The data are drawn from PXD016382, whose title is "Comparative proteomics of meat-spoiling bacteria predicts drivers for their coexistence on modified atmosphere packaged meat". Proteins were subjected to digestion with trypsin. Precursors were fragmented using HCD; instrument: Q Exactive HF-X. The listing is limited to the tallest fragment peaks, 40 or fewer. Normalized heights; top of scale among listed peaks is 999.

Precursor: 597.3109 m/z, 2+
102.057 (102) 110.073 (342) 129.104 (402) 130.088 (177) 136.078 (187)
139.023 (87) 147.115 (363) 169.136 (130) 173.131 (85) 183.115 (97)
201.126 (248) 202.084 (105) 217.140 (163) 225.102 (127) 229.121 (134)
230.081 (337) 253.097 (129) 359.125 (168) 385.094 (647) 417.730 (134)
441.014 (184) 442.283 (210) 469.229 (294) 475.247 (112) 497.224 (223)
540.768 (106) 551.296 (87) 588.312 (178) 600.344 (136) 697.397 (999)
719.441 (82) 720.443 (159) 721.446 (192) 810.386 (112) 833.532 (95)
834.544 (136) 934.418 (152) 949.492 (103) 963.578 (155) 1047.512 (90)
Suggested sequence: LMDHPPENLK
How sure: 0.99
Other candidates: -
Modified residues: none
Chemical formula: C52H84N14O16S
Precursor error: +13.6 ppm
Matched intensity: 49%
Cleavages seen: 7 of 9
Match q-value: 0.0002
Measured neutral mass: 1192.607 Da
Explained peaks:
y1: 147.12
y5: 600.34
y6: 697.40
y7^2: 417.73
y8: 949.49
y8^2: 475.25
y9^2: 540.77
b4: 497.22
b8: 934.42
b9: 1047.51
y1-18: 129.10
y1-17: 130.09
a2: 217.14
a4: 469.23
imm. E: 102.06
imm. H: 110.07